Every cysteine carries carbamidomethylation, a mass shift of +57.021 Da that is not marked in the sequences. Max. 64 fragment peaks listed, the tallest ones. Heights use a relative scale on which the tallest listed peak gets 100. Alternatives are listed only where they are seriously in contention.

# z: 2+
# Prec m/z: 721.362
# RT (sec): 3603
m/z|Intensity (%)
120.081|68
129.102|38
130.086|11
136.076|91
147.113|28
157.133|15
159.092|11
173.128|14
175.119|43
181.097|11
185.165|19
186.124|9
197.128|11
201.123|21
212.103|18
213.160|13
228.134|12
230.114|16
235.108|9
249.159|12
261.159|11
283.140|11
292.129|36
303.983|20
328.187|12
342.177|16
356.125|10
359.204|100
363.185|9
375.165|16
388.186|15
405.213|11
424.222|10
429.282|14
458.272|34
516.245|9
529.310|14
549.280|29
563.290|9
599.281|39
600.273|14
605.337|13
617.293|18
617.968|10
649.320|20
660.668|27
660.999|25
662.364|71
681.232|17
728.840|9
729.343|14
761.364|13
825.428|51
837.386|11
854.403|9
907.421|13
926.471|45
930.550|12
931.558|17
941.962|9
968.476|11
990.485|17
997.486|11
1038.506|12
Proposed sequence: [Gln->pyro-Glu]-QIYQTYGFVPSR, firm, 99%
Modified residues: cyclisation to pyroglutamate on the N-terminus | Formula: C68H96N16O19 | Theoretical neutral mass: 1440.7038 Da | Bonds covered: 8 of 11 | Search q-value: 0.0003 | Protein: Heat shock 70 kDa protein 13 (HSPA13, P48723) | Protein's organism: Homo sapiens | Observed mass: 1440.709 Da
Labelled peaks: Imm-F = 120.081, Imm-Y = 136.076, y1 = 175.119, a2 = 197.128, internal QT-18 = 212.103, internal QT = 230.114, internal YQ = 292.129, y3-17 = 342.177, y3 = 359.204, b3 = 388.186, internal IYQ = 405.213, y4 = 458.272, b4 = 516.245, b5-18 = 599.281, y5 = 605.337, b5 = 617.293, y6 = 662.364, y7 = 825.428, y8 = 926.471

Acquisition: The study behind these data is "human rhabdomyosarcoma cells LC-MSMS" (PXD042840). The biological source of the sample is Homo sapiens. Peptides were produced with trypsin as the protease. Fragmentation: HCD; instrument: Q Exactive HF.